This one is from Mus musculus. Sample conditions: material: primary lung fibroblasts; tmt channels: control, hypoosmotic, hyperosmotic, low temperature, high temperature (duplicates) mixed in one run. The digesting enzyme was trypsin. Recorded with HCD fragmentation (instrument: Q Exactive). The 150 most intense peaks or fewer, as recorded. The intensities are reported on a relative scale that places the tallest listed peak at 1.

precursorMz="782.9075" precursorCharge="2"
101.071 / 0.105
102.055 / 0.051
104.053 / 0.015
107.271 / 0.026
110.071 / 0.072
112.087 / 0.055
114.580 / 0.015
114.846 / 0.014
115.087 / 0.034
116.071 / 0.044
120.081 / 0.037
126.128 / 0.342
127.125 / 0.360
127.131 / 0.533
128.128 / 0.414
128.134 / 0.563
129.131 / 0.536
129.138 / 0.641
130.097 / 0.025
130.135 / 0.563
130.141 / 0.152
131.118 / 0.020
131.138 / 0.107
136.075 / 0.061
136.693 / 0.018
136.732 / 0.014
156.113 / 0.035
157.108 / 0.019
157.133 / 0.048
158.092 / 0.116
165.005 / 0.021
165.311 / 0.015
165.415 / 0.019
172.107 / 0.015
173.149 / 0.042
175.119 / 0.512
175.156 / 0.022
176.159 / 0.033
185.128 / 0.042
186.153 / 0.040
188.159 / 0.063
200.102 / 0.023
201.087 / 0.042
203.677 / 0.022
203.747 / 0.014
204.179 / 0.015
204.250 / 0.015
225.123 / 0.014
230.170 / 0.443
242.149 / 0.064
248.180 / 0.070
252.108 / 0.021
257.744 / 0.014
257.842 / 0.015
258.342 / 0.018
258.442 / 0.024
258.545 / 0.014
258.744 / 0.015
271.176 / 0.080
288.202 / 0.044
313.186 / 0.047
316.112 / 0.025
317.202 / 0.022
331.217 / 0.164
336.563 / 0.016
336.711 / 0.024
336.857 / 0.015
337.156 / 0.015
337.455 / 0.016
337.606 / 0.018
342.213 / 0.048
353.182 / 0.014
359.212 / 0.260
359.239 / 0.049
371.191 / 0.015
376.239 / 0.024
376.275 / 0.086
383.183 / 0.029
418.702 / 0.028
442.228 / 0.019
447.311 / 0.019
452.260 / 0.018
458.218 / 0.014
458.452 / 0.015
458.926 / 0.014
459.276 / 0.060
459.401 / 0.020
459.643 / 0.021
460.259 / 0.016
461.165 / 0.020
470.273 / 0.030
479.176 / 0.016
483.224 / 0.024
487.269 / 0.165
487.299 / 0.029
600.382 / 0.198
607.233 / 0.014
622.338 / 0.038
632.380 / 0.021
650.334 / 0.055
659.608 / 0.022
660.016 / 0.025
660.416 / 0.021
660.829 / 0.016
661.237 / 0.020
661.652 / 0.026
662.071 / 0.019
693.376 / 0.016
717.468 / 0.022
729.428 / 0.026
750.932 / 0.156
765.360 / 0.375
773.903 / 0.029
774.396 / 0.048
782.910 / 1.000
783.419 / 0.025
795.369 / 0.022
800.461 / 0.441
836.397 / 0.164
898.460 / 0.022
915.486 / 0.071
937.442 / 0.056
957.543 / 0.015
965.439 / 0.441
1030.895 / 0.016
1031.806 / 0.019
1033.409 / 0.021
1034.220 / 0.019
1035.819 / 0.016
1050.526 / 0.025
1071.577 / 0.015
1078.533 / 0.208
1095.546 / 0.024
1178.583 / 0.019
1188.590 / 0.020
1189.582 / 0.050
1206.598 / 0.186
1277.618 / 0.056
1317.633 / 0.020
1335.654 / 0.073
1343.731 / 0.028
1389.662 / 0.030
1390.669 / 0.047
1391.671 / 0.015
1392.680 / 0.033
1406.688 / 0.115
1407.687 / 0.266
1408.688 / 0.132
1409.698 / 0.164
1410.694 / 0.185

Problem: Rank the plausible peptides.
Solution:
  [+229.1629]-EQYDAELQALR | 99%

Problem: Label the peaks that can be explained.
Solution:
- 101.071: imm. Q
- 102.055: imm. E
- 112.087: imm. R-NH3
- 126.128: tag reporter
- 127.125: tag reporter
- 127.131: tag reporter
- 128.128: tag reporter
- 128.134: tag reporter
- 129.131: tag reporter
- 129.138: tag reporter
- 130.135: tag reporter
- 130.141: tag reporter
- 131.138: tag reporter
- 136.075: imm. Y
- 157.108: y_1-H2O
- 157.133: internal AL-CO
- 158.092: y_1-NH3
- 172.107: internal QA-CO
- 175.119: y_1
- 185.128: internal AL
- 200.102: internal QA
- 201.087: internal AE
- 230.170: whole tag
- 242.149: internal LQ
- 271.176: y_2-NH3
- 288.202: y_2
- 313.186: internal LQA
- 316.112: internal DAE
- 331.217: a_1
- 342.213: y_3-NH3
- 353.182: internal ELQ-H2O
- 359.212: b_1
- 359.239: y_3
- 371.191: internal ELQ
- 442.228: internal AELQ
- 459.276: a_2
- 470.273: y_4-NH3
- 479.176: internal YDAE
- 487.269: b_2
- 487.299: y_4
- 600.382: y_5
- 622.338: a_3
- 650.334: b_3
- 729.428: y_6
- 765.360: b_4
- 773.903: precursor-H2O 2+
- 774.396: precursor-NH3 2+
- 782.910: precursor 2+
- 800.461: y_7
- 836.397: b_5
- 898.460: y_8-NH3
- 915.486: y_8
- 937.442: a_6
- 965.439: b_6
- 1050.526: a_7
- 1078.533: b_7
- 1189.582: y_10-NH3
- 1277.618: b_9

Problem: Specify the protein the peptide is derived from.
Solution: Cingulin-like protein 1 (Cgnl1, Q6AW69), residues 779 to 789.

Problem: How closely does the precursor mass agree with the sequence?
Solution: The error is -5.8 ppm relative to the theoretical m/z of 782.9121.

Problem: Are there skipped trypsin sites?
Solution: The peptide contains none.

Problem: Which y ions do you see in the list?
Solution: y1, y2, y3, y4, y5, y6, y7 and y8.